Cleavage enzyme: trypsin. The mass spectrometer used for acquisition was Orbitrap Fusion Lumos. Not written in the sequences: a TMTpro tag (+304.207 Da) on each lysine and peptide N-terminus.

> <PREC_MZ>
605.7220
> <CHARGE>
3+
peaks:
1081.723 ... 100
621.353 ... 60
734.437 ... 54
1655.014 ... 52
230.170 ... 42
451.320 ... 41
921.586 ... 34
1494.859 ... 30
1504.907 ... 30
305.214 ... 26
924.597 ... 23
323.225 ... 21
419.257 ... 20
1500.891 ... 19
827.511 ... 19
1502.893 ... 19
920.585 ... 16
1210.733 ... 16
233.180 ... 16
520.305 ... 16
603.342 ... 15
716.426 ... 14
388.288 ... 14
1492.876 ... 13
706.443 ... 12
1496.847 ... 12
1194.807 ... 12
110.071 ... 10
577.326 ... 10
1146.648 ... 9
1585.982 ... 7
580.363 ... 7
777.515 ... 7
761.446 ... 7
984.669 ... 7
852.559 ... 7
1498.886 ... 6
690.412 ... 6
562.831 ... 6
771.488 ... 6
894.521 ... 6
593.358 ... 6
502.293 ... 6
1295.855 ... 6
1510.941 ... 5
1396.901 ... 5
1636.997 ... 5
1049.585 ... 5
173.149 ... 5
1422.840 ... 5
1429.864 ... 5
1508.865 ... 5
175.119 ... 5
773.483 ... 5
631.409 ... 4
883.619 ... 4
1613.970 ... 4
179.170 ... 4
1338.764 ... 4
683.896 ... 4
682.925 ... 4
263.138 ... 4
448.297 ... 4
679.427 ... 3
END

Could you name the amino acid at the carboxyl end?
Lysine, i.e. K.

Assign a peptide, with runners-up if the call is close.
1. NTTIPTKK [confident]

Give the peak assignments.
1081.723 is y4+, 621.353 is b3+, 734.437 is b4+, 451.320 is y1+, 305.214 is intact tag, 419.257 is b1+, 520.305 is b2+, 603.342 is b3-H2O+, 716.426 is b4-H2O+, 706.443 is a4+, 1194.807 is y5+, 984.669 is y3+, 593.358 is a3+, 502.293 is b2-H2O+, 1295.855 is y6+, 1396.901 is y7+, 631.409 is internal-PTK, 883.619 is y2+, 682.925 is b7++

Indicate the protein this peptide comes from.
Stress-70 protein, mitochondrial (Hspa9, P38647), residues 461 to 468.

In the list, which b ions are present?
b1, b2, b3, b4 and b7.